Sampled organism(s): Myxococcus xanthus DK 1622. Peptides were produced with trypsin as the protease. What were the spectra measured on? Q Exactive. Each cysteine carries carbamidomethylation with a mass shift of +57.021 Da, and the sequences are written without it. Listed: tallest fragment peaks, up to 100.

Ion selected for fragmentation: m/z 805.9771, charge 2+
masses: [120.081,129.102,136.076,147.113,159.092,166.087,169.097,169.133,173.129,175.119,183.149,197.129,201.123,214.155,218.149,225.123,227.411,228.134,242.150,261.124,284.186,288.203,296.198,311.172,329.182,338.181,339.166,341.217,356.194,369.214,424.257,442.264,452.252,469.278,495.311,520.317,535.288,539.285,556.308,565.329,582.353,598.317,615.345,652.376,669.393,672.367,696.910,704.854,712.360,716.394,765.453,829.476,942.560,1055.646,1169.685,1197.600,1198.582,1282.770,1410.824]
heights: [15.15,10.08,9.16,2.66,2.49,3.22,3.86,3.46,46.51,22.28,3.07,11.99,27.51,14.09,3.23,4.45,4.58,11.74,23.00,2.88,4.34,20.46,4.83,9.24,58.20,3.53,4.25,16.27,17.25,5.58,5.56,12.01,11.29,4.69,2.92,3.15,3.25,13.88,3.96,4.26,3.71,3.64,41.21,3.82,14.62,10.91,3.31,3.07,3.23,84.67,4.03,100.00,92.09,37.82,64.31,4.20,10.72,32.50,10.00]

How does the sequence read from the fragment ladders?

The neutral mass calculated from the precursor m/z 805.9771 and charge 2+ is 1609.940 Da.

The y series is read from the C-terminus and starts from water plus a proton (19.018):
y1 175.119: +156.101 = R
y2 288.203: +113.084 = L/I
y(n) 615.345: +327.142 = an open gap
y(n) 716.394: +101.049 = T
y(n) 829.476: +113.082 = L/I
y(n) 942.560: +113.084 = L/I
y(n) 1055.646: +113.086 = L/I
y(n) 1169.685: +114.039 = N
y(n) 1282.770: +113.085 = L/I
y(n) 1410.824: +128.054 = Q
End of the y ladder to MH+: 200.12 = possibly L/I + S, or T + V

Series: b; read from: N-terminus; start: a proton (1.007):
b2 201.123: +200.116 = possibly L/I + S, or T + V
b3 329.182: +128.059 = Q
b4 442.264: +113.082 = L/I
b5 556.308: +114.044 = N
b6 669.393: +113.085 = L/I

Putting the steps together: <200.116>QLNLLLT<327.142>LR. This is not a full sequence. L stands for leucine or isoleucine, which have the same mass.

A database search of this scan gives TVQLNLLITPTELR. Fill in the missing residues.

TV accounts for the 200.116 gap (calc. 200.116).
PTE accounts for the 327.142 gap (calc. 327.143).
Peptide mass: 1609.940 Da (calculated).

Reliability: firm, 99%
Marked peaks:
y1	175.119
y2	288.203
y5	615.345
y6	716.394
y7	829.476
y8	942.560
y9	1055.646
y10	1169.685
y11	1282.770
y12	1410.824
b2	201.123
b3	329.182
b4	442.264
b5	556.308
b6	669.393
y5-NH3	598.317
y12-H2O^2	696.910
b3-H2O	311.172
b4-H2O	424.257
b5-NH3	539.285
b7-NH3	765.453
a2	173.129
internal QL-CO	214.155
internal VQ	228.134
internal QL	242.150
internal VQL	341.217
internal QLN	356.194
internal QLNL	469.278